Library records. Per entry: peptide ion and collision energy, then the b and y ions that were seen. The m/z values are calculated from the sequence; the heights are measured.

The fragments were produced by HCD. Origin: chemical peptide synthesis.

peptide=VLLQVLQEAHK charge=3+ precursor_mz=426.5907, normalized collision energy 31
147.113	13	y1
213.160	43	b2
284.172	34	y2
306.659	2	y5^2
326.244	7	b3
355.209	16	y3
363.201	7	y6^2
412.735	5	y7^2
454.302	22	b4
476.764	9	y8^2
484.251	27	y4
533.306	14	y9^2
553.371	7	b5
589.848	4	y10^2
612.310	40	y5
725.394	82	y6
824.462	100	y7
952.521	18	y8
1065.605	2	y9

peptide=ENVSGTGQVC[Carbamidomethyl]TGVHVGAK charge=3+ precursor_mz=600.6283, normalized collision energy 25
147.113	1	y1
218.150	1	y2
244.093	17	b2
256.153	1	y5^2
275.171	5	y3
334.198	1	y7^2
343.161	5	b3
374.240	2	y4
384.722	2	y8^2
430.193	1	b4
464.737	4	y9^2
511.299	4	y5
514.271	5	y10^2
578.301	2	y11^2
588.262	1	b6
606.811	21	y12^2
610.367	1	y6
657.335	14	y13^2
667.389	5	y7
685.846	52	y14^2
729.362	100	y15^2
768.436	7	y8
773.342	1	b8
778.896	23	y16^2
827.386	1	b17^2
835.918	1	y17^2
872.411	1	b9
928.467	12	y9
1027.535	7	y10
1155.594	1	y11
1212.615	1	y12

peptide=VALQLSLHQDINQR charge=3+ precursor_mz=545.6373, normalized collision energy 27
171.113	34	b2
175.119	3	y1
284.197	7	b3
303.178	2	y2
412.255	3	b4
417.220	5	y3
455.728	13	y7^2
512.270	7	y8^2
530.305	5	y4
555.786	24	y9^2
612.328	65	y10^2
645.331	9	y5
676.357	44	y11^2
732.900	100	y12^2
768.418	73	y13^2
773.390	13	y6
910.449	13	y7
1023.533	3	y8
1110.565	6	y9

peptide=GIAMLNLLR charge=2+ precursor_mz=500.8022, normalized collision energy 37
171.113	56	b2
175.119	49	y1
242.150	34	b3
288.203	4	y2
401.287	7	y3
515.330	34	y4
628.414	74	y5
759.455	44	y6
830.492	100	y7

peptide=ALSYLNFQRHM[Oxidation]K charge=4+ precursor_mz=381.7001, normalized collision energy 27
147.113	22	y1
185.128	28	b2
272.160	9	b3
294.148	12	y2
358.187	5	y5^2
418.213	8	y9^3
431.207	5	y3
431.721	25	y6^2
435.224	3	b4
459.896	2	b11^3
488.743	52	y7^2
545.285	100	y8^2
587.308	7	y4
626.816	17	y9^2
662.351	7	b6
670.332	16	y10^2
715.367	6	y5
862.435	5	y6
976.478	4	y7

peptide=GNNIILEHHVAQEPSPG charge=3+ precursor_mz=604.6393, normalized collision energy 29
172.072	5	b2
173.092	100	y2
260.124	2	y3
286.115	12	b3
357.177	2	y4
399.199	8	b4
512.283	2	b5
514.767	1	b9^2
564.301	2	b10^2
599.820	3	b11^2
625.367	1	b6
663.849	10	b12^2
728.371	25	b13^2
776.897	4	b14^2
820.413	11	b15^2
820.923	8	y15^2
891.468	1	b8
1028.527	2	b9
1127.596	4	b10
1198.633	3	b11
1326.691	2	b12
1455.734	2	b13

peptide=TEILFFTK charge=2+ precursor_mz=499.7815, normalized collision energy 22
147.113	2	y1
231.098	100	b2
248.160	4	y2
328.194	1	y5^2
344.182	20	b3
384.736	5	y6^2
395.229	7	y3
449.258	1	y7^2
457.266	4	b4
542.297	20	y4
604.334	1	b5
655.381	35	y5
751.403	1	b6
768.465	76	y6
852.450	1	b7
897.508	5	y7

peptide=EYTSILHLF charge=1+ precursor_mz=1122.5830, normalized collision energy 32
279.170	7	y2
293.113	13	b2
394.161	10	b3
416.229	100	y3
481.193	14	b4
529.313	29	y4
594.277	27	b5
642.397	5	y5
707.361	24	b6
844.420	70	b7
957.504	34	b8

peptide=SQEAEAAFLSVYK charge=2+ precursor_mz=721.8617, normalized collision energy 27
147.113	9	y1
216.098	100	b2
310.176	15	y2
345.140	43	b3
409.245	8	y3
416.178	16	b4
496.277	25	y4
545.220	7	b5
609.361	14	y5
616.257	6	b6
678.346	2	y12^2
687.294	4	b7
756.429	31	y6
827.466	46	y7
834.363	2	b8
898.503	59	y8
947.447	4	b9
1027.546	56	y9
1098.583	66	y10
1227.626	98	y11
1296.611	1	b12

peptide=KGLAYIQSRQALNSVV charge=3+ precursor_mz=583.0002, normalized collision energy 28
118.086	20	y1
217.155	6	y2
323.700	1	b6^2
370.245	1	b4
387.729	1	b7^2
509.296	1	b9^2
533.308	5	b5
573.325	2	b10^2
608.844	16	b11^2
646.392	4	b6
665.385	33	b12^2
722.407	42	b13^2
765.923	100	b14^2
774.451	1	b7
815.457	28	b15^2

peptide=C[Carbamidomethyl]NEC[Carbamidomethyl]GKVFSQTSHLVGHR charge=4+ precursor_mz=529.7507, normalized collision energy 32
175.119	48	y1
275.081	21	b2
359.709	19	y6^2
369.199	42	y3
403.225	10	y7^2
404.123	24	b3
453.749	23	y8^2
468.268	63	y4
517.778	23	y9^2
518.283	31	y14^3
561.294	90	y10^2
571.627	35	y15^3
581.352	48	y5
614.641	48	y16^3
634.828	100	y11^2
652.655	19	y17^3
684.363	45	y12^2
718.411	22	y6
805.443	10	y7
906.490	8	y8

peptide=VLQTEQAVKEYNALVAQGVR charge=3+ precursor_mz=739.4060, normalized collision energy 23
175.119	11	y1
213.160	21	b2
274.187	3	y2
331.209	16	y3
341.218	16	b3
371.732	3	y7^2
442.266	3	b4
459.267	19	y4
530.305	65	y5
545.804	2	y10^2
563.809	11	b10^2
571.309	8	b5
629.373	82	y6
645.340	3	b11^2
674.373	17	y12^2
699.367	3	b6
702.362	26	b12^2
723.907	4	y13^2
737.880	79	b13^2
742.457	38	y7
759.425	11	y14^2
770.404	14	b7
794.422	100	b14^2
813.494	25	y8
823.455	9	y15^2
843.957	13	b15^2
869.473	18	b8
879.475	4	b16^2
887.976	16	y16^2
927.537	19	y9
938.500	51	y17^2
1002.529	48	y18^2
1090.600	4	y10
1126.610	8	b10

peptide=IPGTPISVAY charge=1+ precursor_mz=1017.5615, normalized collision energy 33
182.081	4	y1
211.144	53	b2
253.118	24	y2
268.166	7	b3
352.187	2	y3
369.213	68	b4
439.219	8	y4
466.266	100	b5
552.303	2	y5
579.350	43	b6
649.356	89	y6
666.382	20	b7
750.403	5	y7
765.451	29	b8
836.488	19	b9
904.477	46	y9

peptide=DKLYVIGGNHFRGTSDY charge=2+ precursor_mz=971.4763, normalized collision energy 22
244.129	6	b2
357.213	8	b3
520.277	12	b4
619.345	28	b5
698.310	8	y6
700.875	9	b12^2
729.386	4	b13^2
732.429	31	b6
779.910	15	b14^2
789.451	8	b7
793.373	21	y14^2
823.426	12	b15^2
845.379	10	y7
849.915	26	y15^2
880.939	100	b16^2
913.963	42	y16^2
960.515	5	b9
982.438	7	y8
1097.574	5	b10
1153.502	9	y10
1210.524	30	y11
1323.608	21	y12
1422.676	5	y13